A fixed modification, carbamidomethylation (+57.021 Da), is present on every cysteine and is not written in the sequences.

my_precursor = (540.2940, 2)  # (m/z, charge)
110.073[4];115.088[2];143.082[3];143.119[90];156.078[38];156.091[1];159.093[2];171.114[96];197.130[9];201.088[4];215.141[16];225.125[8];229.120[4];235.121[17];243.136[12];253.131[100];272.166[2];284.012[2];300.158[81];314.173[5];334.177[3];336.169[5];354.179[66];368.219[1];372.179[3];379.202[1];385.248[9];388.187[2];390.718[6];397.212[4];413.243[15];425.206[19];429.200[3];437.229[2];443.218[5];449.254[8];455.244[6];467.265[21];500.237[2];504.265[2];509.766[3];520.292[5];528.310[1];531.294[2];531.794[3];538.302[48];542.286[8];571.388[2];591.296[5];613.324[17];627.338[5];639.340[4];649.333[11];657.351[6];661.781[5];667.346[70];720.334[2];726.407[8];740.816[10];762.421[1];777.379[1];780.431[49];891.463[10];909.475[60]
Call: AVEIEALTPH
Probability: 0.99
PTMs: none | Chemical formula: C48H78N12O16 | Error: +7.0 ppm | Share of listed intensity explained: 91% | Cleavages seen: 8 of 9 | Source protein: Interleukin-22 receptor subunit alpha-2 (IL22RA2, Q969J5) | Position in protein: 225-234 | Taxon: Homo sapiens
Fragment annotation: 110.07 (imm(H)); 143.12 (a2); 156.08 (y1); 171.11 (b2); 197.13 (int LT-H2O); 201.09 (int EA); 215.14 (int LT); 225.13 (int EI-H2O); 229.12 (int VE); 235.12 (y2-H2O); 243.14 (int EI); 253.13 (y2); 272.17 (a3); 300.16 (b3); 314.17 (int IEA); 334.18 (y6^2+); 336.17 (y3-H2O); 354.18 (y3); 372.18 (int EIE); 385.25 (a4); 390.72 (y7^2+); 413.24 (b4); 443.22 (int EIEA); 449.25 (y4-H2O); 455.24 (y8^2+); 467.27 (y4); 520.29 (y5-H2O); 531.29 (parent-H2O^2+); 538.30 (y5); 542.29 (b5); 613.32 (b6); 649.33 (y6-H2O); 667.35 (y6); 726.41 (b7); 762.42 (y7-H2O); 780.43 (y7); 891.46 (y8-H2O); 909.48 (y8)

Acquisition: The sample was sourced from Homo sapiens. Frag. method: HCD.